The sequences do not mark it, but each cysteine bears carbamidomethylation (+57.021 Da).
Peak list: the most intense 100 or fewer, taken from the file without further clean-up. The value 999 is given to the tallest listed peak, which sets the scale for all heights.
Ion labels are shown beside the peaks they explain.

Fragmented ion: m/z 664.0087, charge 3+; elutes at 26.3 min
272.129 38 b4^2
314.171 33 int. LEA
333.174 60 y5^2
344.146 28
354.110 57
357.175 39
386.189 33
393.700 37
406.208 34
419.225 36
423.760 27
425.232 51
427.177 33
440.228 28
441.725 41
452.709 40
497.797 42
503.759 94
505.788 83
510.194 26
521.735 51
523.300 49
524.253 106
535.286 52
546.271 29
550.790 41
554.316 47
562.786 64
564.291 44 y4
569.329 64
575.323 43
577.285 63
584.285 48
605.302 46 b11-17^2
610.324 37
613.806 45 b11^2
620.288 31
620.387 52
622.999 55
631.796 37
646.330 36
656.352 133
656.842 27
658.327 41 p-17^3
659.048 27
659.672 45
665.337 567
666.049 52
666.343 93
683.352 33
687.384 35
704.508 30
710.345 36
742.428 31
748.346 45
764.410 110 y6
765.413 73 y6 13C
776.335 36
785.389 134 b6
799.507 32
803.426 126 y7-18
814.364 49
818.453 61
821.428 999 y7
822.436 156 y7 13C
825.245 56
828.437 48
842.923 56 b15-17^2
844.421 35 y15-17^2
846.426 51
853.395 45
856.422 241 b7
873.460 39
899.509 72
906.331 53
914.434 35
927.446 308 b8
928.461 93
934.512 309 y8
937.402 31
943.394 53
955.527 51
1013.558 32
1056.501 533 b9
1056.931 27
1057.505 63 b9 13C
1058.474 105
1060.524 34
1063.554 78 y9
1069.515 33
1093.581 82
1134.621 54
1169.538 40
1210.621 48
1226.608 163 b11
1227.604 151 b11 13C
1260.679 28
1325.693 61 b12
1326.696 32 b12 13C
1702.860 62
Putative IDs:
1) ERQELEAAEIGVTQFNR (0.99)
Calculated mass: 1988.9916 Da
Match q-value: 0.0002
From protein: Cytochrome c oxidase subunit 5B (AM587_10000593, W2K8H5)
Residues: 39-55
Observed mass: 1989.004 Da
Residues the ladder does not order: E1-E4, L5-E6, Q14-R17

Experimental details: Organism of origin: Phytophthora nicotianae. Sample details: material: zoospore flagella membrane fraction; time: zoospore stage; medium: V8 liquid medium, then 2% water agar for 7 days, zoospores released in water; extract: membrane-enriched (Mem-PER), SDS-PAGE gel band in-gel tryptic digest. Protein digestion was performed with trypsin. The mass spectrometer was timsTOF Pro.